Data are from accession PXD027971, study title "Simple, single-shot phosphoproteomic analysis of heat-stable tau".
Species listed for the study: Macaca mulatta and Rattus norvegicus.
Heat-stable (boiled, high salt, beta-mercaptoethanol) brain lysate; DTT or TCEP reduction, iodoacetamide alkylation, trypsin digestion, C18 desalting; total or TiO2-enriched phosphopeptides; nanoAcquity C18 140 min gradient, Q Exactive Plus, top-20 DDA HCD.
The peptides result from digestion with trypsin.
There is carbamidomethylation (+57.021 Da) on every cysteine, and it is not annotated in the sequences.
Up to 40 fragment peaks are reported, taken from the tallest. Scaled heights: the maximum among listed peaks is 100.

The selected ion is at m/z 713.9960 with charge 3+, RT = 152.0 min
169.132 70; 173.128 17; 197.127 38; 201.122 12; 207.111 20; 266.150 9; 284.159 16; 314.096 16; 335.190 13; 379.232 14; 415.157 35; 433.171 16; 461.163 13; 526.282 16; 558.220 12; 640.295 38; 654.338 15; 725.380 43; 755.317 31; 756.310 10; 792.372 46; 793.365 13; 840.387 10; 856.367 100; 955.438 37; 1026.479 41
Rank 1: (pyro)-QDSFPVSLEQAVTDSAM(ox)TSK
Certainty: 0.90
Mods: cyclisation to pyroglutamate on the N-terminus and oxidation on M17; Chemical formula: C90H142N22O36S; Theoretical neutral mass: 2138.9678 Da; Mass error: -0.8 ppm; Backbone bonds with an ion: 9 of 19; Observed mass: 2138.966 Da; Order taken from the database: Q1-S3, V6-Q10, S15-M17, T18-K20
Interpreted peaks: y3+ at 335.190 | y6+ at 640.295 | y7+ at 755.317 | y8+ at 856.367 | y9+ at 955.438 | y10+ at 1026.479 | b3+ at 314.096 | b4+ at 461.163 | b5+ at 558.220 | y8-CH4SO+ at 792.372 | b8-NH3+ at 840.387 | a4+ at 433.171 | internal PV-CO at 169.132 | internal SL-CO at 173.128 | internal PV at 197.127 | internal SL at 201.122 | internal PVS-H2O at 266.150 | internal PVS at 284.159 | internal PVSLE at 526.282 | internal PVSLEQ at 654.338